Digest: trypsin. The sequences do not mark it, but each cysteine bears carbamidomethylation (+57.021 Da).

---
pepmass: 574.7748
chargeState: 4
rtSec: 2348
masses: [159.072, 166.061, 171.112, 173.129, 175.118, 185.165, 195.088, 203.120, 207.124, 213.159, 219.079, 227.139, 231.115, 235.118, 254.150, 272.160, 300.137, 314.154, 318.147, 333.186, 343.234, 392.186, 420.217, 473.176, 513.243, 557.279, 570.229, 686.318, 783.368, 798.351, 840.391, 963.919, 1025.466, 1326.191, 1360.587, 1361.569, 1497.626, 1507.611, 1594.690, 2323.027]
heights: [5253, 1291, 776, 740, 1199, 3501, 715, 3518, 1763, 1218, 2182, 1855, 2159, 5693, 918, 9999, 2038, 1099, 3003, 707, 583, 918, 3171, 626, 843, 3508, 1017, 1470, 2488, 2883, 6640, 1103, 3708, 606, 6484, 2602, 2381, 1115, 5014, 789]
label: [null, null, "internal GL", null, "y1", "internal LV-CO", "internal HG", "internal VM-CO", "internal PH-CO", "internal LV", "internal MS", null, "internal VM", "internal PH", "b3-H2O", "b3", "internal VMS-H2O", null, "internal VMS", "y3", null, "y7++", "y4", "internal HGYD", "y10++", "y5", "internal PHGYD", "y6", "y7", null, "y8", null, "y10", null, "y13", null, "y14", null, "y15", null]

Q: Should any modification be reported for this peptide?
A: No, nothing to report.

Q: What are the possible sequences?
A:
1. TGLVMSLPHGYDGQGPEHSSAR (prob. 99%)

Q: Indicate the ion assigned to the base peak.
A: m/z 272.160 is labelled b3, which refers to the first 3 residues (TGL), charge 1+.

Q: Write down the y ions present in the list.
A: y1, y3, y4, y5, y6, y7, y8, y10, y13, y14 and y15.

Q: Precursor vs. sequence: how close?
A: Error in ppm: -0.1 (calculated m/z 574.7748).